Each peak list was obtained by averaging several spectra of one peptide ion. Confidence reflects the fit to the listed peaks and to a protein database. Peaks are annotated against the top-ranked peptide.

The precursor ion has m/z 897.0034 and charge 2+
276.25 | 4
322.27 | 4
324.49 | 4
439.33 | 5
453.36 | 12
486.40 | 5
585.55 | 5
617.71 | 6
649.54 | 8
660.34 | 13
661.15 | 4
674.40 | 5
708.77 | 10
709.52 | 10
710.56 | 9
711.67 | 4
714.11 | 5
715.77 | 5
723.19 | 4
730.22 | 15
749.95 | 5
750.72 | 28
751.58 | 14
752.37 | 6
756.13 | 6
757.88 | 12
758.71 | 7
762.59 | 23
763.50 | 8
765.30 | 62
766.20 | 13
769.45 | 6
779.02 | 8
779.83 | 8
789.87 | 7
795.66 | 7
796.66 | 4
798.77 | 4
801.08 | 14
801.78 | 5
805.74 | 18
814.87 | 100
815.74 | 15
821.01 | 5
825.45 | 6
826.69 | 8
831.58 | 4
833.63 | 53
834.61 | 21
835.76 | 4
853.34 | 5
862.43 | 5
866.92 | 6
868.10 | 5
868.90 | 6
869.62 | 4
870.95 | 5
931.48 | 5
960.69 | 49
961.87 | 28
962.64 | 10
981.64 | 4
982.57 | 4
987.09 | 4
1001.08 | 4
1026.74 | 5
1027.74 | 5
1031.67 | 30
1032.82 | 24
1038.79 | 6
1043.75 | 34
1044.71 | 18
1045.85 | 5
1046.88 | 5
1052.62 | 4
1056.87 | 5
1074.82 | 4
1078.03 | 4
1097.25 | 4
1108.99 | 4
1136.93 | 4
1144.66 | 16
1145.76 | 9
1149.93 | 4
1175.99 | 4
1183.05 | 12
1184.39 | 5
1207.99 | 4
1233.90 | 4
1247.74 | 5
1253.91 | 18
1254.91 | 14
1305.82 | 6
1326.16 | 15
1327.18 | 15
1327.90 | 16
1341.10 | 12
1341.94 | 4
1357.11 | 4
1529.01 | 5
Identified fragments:
  750.72 y7
  960.69 y9 +PL
  1031.67 y10 +A
  1341.10 y13 +PVL
  453.36 b4
  649.54 b6 +PV
  762.59 b7 +L
  833.63 b8 +A
  1043.75 b10 +PL
  1253.91 b12 +PI
  1529.01 b15 +GFA
  765.30 b15²⁺
  814.87 b16²⁺ +V
  322.27 b3-H2O
  751.58 y7 13C
  763.50 b7 13C
  834.61 b8 13C
  961.87 y9 13C
  1032.82 y10 13C
  1044.71 b10 13C
  1254.91 b12 13C
  1341.94 y13 13C
ID: DSHIPVLAPLPIGFAVF
Chance of being right: 99%
Modified residues: none; Formula: C88H133N19O21; Stretches of unproven order: D1-I4, P5-V6, P9-L10, P11-I12, G13-A15

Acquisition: Origin (species): Arabidopsis thaliana. Ion dissociation was performed by CID. Fragment tolerance: 0.5 m/z.